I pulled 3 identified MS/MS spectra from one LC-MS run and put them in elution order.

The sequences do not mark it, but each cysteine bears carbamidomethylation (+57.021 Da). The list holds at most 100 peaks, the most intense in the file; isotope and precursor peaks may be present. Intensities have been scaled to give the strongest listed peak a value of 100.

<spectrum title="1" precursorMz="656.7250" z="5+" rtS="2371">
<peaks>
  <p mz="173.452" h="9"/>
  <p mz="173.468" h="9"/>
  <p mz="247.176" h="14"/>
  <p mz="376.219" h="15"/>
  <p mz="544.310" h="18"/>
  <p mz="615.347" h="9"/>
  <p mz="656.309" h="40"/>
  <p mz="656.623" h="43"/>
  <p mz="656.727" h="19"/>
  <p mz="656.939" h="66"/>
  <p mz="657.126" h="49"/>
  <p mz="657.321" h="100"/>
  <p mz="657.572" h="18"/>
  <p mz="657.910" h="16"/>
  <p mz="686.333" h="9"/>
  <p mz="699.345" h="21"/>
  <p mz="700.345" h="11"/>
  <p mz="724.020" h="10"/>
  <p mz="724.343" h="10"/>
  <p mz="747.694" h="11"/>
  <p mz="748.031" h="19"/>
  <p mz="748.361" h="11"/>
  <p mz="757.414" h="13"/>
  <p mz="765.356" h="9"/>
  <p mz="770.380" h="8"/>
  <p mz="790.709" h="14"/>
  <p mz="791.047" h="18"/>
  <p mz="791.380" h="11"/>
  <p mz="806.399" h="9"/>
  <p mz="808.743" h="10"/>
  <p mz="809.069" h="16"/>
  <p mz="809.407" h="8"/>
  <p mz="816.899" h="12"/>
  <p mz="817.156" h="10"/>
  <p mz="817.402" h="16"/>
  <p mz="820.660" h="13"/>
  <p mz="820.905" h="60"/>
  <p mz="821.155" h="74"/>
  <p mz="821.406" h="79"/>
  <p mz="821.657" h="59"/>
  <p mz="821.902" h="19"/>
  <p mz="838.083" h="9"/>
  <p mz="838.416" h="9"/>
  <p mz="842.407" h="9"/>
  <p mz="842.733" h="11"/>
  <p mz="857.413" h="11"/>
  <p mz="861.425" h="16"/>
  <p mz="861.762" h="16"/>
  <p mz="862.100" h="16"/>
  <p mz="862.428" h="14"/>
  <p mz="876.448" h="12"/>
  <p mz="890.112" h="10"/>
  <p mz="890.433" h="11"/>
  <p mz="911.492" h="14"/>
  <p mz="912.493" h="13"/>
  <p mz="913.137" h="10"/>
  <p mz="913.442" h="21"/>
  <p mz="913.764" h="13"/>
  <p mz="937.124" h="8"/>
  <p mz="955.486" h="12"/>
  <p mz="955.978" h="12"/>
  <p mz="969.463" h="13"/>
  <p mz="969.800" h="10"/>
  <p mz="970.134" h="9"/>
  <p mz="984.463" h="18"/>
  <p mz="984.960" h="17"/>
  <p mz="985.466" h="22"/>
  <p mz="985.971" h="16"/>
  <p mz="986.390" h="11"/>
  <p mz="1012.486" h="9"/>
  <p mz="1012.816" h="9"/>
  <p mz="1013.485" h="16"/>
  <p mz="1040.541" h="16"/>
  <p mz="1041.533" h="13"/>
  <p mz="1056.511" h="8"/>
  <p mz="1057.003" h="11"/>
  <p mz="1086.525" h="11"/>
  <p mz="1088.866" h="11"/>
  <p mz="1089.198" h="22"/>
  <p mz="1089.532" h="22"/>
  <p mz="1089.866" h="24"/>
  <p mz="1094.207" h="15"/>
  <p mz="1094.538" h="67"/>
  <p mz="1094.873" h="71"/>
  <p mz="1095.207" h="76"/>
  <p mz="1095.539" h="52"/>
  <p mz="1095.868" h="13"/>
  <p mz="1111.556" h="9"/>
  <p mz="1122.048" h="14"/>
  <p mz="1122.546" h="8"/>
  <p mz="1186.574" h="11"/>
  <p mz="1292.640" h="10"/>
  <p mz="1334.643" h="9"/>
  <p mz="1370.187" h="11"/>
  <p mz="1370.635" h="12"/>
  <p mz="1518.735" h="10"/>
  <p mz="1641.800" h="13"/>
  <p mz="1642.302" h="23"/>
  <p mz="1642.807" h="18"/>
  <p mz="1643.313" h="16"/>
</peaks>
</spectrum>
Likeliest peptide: KTEAPAAAGPEAKSDAAPAASDSKPSSAEPAPSSK
Estimated confidence: 99%
PTMs: none
Protein: Brain acid soluble protein 1 (Basp1, Q91XV3)
Order taken from the database: K1-T2, A4-P5, G9-P10, K13-A19, A20-S21, D22-S23, K24-S26, E29-K35
Peak identities: 699.345 -> z7, 770.380 -> z8, 857.413 -> z9, 686.333 -> z14²⁺, 765.356 -> z16²⁺, 724.020 -> z23³⁺, 747.694 -> z24³⁺, 790.709 -> z25³⁺, 247.176 -> c2, 376.219 -> c3, 544.310 -> c5, 615.347 -> c6, 757.414 -> c8, 911.492 -> c10, 1040.541 -> c11, 1111.556 -> c12, 876.448 -> c19²⁺, 955.486 -> c21²⁺, 1056.511 -> c23²⁺, 861.425 -> c28³⁺, 656.727 -> parent⁵⁺, 700.345 -> z7 13C, 748.031 -> z24³⁺ 13C, 748.361 -> z24³⁺ 13C2, 791.047 -> z25³⁺ 13C, 791.380 -> z25³⁺ 13C2, 861.762 -> c28³⁺ 13C, 862.100 -> c28³⁺ 13C2, 862.428 -> c28³⁺ 13C3, 912.493 -> c10 13C

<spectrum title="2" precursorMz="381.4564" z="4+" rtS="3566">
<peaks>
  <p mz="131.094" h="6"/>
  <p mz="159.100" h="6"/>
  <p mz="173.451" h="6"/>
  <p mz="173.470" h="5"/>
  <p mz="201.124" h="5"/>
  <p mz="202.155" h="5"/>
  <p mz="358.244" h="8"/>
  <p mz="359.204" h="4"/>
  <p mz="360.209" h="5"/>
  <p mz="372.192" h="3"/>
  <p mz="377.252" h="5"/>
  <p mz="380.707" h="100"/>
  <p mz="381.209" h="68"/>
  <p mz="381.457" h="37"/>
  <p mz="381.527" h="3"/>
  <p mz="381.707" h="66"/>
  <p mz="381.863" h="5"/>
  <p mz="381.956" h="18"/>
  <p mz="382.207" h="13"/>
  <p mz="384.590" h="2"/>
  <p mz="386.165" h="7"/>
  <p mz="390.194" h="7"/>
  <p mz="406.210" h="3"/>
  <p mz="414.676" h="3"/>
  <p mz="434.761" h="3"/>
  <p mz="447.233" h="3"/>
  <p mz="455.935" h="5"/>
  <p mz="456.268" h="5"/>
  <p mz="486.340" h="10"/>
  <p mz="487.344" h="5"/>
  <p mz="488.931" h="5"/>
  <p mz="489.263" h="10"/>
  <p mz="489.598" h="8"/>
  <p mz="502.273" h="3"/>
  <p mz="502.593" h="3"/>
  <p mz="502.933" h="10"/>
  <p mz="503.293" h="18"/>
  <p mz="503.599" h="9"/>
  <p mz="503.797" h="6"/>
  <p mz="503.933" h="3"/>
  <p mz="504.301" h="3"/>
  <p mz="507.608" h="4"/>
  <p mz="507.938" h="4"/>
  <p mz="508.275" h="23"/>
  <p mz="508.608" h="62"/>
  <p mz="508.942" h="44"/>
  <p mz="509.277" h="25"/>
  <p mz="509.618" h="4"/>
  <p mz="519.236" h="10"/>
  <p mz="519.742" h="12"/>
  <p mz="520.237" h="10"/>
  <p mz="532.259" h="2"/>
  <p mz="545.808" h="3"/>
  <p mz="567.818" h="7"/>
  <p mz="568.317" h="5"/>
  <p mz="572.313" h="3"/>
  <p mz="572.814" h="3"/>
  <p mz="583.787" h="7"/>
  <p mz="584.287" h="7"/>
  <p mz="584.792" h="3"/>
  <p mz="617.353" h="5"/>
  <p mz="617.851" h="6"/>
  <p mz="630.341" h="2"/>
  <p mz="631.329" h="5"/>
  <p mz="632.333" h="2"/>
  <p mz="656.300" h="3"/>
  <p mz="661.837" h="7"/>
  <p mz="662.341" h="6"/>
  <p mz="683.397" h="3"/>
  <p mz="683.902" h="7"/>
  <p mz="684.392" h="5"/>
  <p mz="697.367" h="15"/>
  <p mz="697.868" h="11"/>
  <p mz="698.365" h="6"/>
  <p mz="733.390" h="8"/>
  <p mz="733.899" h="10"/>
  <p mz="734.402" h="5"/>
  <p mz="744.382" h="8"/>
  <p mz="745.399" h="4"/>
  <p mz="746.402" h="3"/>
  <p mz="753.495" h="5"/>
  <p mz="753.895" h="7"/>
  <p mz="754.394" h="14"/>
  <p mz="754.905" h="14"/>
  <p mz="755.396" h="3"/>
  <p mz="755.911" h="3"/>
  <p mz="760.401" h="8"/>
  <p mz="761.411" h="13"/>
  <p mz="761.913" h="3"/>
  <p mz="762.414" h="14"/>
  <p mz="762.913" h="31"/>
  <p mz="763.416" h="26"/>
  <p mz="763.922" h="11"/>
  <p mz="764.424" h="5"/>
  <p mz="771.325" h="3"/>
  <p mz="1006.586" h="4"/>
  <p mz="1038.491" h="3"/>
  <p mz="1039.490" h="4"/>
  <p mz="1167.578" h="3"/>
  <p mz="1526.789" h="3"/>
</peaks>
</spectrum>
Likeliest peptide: ALVGKLPGDHEVCK
Estimated confidence: 99%
PTMs: only the fixed ones
Protein: Phosphatidylinositide phosphatase SAC2 (Inpp5f, Q8CDA1)
Order taken from the database: A1-L2, V3-G4, L6-P7
Peak identities: 406.210 -> y3, 131.094 -> z1, 390.194 -> z3, 519.236 -> z4, 656.300 -> z5, 771.325 -> z6, 386.165 -> z6²⁺, 414.676 -> z7²⁺, 1038.491 -> z9, 519.742 -> z9²⁺, 583.787 -> z10²⁺, 661.837 -> z12²⁺, 202.155 -> c2, 358.244 -> c4, 486.340 -> c5, 377.252 -> c8²⁺, 434.761 -> c9²⁺, 567.818 -> c11²⁺, 617.353 -> c12²⁺, 697.367 -> c13²⁺, 1039.490 -> z9+H, 1167.578 -> z10+H, 381.457 -> parent⁴⁺, 508.275 -> parent³⁺, 381.707 -> parent⁴⁺ 13C, 381.956 -> parent⁴⁺ 13C2, 382.207 -> parent⁴⁺ 13C3, 487.344 -> c5 13C, 568.317 -> c11²⁺ 13C, 584.287 -> z10²⁺ 13C, 584.792 -> z10²⁺ 13C2, 617.851 -> c12²⁺ 13C, 662.341 -> z12²⁺ 13C, 697.868 -> c13²⁺ 13C, 698.365 -> c13²⁺ 13C2

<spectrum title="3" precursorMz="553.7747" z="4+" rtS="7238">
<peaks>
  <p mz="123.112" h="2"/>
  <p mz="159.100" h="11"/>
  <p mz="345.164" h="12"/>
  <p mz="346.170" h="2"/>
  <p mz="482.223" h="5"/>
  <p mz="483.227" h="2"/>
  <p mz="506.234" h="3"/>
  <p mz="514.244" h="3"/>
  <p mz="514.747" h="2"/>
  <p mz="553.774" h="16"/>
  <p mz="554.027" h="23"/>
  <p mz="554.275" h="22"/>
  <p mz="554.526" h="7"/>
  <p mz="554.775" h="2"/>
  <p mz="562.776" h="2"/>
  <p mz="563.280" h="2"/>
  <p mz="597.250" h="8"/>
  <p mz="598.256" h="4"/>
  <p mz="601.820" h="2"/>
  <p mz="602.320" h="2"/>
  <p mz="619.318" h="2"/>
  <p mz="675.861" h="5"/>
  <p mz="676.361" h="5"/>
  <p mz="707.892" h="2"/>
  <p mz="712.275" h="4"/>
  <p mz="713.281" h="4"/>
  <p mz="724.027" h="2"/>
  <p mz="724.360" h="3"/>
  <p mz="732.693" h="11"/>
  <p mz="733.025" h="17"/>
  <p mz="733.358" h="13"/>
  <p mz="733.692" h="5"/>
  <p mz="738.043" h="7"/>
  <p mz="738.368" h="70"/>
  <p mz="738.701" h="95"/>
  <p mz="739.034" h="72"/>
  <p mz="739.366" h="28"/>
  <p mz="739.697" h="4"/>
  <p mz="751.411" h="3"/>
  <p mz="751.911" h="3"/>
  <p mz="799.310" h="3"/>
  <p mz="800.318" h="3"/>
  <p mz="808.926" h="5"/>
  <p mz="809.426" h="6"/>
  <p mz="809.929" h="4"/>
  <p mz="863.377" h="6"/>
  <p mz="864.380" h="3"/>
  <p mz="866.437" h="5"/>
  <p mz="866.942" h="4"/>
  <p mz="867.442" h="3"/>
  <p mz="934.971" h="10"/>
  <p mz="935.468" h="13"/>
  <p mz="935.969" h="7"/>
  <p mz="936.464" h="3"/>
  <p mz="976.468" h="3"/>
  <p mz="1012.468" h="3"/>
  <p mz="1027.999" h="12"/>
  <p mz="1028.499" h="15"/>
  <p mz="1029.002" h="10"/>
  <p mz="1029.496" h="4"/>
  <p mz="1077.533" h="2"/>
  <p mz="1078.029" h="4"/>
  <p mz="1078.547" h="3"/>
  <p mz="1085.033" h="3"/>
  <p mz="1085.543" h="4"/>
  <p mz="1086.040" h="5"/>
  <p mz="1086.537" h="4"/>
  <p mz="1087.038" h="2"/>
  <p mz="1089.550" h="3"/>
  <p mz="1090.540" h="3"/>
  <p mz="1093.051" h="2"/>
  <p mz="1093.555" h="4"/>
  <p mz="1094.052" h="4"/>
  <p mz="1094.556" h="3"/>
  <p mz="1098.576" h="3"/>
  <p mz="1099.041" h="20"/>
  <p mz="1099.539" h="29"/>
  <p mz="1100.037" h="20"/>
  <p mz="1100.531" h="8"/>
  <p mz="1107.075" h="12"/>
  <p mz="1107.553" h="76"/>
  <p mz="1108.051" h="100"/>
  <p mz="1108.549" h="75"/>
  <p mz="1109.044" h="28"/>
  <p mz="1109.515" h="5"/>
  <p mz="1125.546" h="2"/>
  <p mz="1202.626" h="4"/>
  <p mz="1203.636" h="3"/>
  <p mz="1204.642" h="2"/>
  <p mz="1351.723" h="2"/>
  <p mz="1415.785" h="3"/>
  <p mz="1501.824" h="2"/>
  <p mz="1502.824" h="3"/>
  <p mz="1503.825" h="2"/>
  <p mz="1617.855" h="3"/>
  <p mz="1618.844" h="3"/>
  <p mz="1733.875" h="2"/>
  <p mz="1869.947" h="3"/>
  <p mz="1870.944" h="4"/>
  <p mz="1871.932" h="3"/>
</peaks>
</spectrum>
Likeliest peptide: FFRPHFLQAPGDMVAHEGR
Estimated confidence: 90%
PTMs: none
Protein: Myopalladin (Mypn, Q5DTJ9)
Order taken from the database: F1-A15, E17-G18
Peak identities: 159.100 -> z1, 345.164 -> z3, 482.223 -> z4, 866.437 -> c15²⁺, 934.971 -> c16²⁺, 1027.999 -> c18²⁺, 346.170 -> z3+H, 483.227 -> z4+H, 553.774 -> parent⁴⁺, 554.027 -> parent⁴⁺ 13C, 554.275 -> parent⁴⁺ 13C2, 554.526 -> parent⁴⁺ 13C3, 866.942 -> c15²⁺ 13C, 867.442 -> c15²⁺ 13C2, 935.468 -> c16²⁺ 13C, 935.969 -> c16²⁺ 13C2, 936.464 -> c16²⁺ 13C3, 1028.499 -> c18²⁺ 13C, 1029.002 -> c18²⁺ 13C2, 1029.496 -> c18²⁺ 13C3

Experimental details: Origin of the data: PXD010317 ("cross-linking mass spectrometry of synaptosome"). The specimen is from Mus musculus. Experimental condition: run type: fraction series; strain: C57BL/6; material: hippocampus; extract: synaptosome fraction; treatment: DSSO cross-linking; fraction: SCX fraction 19. Digestion protease: trypsin. Instrument: LTQ Orbitrap Elite (fragmentation by ETD).